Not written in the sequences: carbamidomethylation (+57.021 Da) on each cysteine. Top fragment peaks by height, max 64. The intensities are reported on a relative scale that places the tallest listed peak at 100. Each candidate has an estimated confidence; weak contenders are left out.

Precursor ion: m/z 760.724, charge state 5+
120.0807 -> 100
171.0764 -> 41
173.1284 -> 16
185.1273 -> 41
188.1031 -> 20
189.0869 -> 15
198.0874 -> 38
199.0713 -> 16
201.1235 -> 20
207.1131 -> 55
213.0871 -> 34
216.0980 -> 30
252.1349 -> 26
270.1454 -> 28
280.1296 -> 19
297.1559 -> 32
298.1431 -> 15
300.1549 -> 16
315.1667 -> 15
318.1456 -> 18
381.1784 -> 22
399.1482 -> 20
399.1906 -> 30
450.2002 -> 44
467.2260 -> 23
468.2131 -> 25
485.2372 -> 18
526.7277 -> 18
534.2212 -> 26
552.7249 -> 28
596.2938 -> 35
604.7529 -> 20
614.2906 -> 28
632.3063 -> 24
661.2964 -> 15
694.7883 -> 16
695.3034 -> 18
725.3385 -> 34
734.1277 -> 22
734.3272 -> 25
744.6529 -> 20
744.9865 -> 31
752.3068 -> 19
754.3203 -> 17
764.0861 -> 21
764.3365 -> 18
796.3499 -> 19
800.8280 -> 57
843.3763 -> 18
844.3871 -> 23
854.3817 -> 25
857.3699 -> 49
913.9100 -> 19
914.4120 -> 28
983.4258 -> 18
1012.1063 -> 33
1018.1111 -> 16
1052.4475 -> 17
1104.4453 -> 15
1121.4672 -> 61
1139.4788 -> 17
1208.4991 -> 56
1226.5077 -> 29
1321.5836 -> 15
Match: unknown
Neutral mass: 3798.584 Da

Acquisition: Sample source (organism): Homo sapiens. MS instrument: Orbitrap Fusion.